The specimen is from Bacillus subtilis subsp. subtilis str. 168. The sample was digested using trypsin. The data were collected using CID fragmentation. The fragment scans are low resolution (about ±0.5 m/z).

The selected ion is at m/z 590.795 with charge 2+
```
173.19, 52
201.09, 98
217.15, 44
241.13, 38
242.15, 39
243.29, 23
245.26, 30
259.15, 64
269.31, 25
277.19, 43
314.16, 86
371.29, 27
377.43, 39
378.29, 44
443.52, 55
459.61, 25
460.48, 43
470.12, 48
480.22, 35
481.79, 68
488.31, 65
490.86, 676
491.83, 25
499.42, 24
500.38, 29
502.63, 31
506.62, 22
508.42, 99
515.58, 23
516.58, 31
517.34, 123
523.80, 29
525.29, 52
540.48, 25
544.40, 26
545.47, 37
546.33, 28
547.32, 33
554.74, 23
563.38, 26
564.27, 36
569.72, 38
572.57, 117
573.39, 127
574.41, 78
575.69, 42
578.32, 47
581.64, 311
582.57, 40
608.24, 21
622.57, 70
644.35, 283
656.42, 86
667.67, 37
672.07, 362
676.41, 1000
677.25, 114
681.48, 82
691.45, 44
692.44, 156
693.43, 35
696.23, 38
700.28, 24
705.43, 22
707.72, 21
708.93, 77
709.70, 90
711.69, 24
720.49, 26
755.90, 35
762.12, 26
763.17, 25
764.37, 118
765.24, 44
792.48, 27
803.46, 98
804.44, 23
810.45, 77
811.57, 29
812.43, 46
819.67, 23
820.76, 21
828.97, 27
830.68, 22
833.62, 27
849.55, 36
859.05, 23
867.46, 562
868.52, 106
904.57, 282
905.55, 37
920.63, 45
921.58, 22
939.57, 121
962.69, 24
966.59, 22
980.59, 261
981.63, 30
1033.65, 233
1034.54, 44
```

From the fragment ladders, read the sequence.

The precursor ion (m/z 590.795, charge 2+) has a neutral mass of 1179.575 Da.

y series | from C-terminus | start H2O + H+ (19.018):
y2 277.19: +258.17 = a mass that would fit E + E
y3 378.29: +101.10 = T
y4 525.29: +147.00 = F
y5 681.48: +156.19 = R
y6 810.45: +128.97 = E
y7 867.46: +57.01 = G
y8 980.59: +113.13 = L/I
From: last y ion; to: whole peptide (MH+); difference: 199.99 = a gap consistent with A + E, or L/I + S, or T + V

b ladder, starting at 1.007 for a proton, read from the N-terminus:
b2 201.09: +200.08 = a gap consistent with A + E, or L/I + S, or T + V
b3 314.16: +113.07 = L/I
b4 371.29: +57.13 = G
b5 500.38: +129.09 = E
b6 656.42: +156.04 = R
b7 803.46: +147.04 = F
b8 904.57: +101.11 = T
b9 1033.65: +129.08 = E
MH+ less water exceeds the last b ion by 128.92, corresponding to E

These steps get as far as {200.08}LGERFTEE, leaving the gaps open. I and L are not distinguished.

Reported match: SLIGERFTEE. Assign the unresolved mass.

200.08: SL, 200.116 by calculation
Calculated mass 1179.577 Da; observed 1179.575 Da.

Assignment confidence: confident, 99%
Labelled peaks:
mz,ion
277.19,y2
378.29,y3
525.29,y4
681.48,y5
810.45,y6
867.46,y7
980.59,y8
490.86,y8^2
201.09,b2
314.16,b3
371.29,b4
500.38,b5
656.42,b6
803.46,b7
904.57,b8
1033.65,b9
517.34,b9^2
259.15,y2-H2O
792.48,y6-H2O
173.19,a2
581.64,p-H2O^2
804.44,b7 M+1
811.57,y6 M+1
868.52,y7 M+1
905.55,b8 M+1
981.63,y8 M+1
1034.54,b9 M+1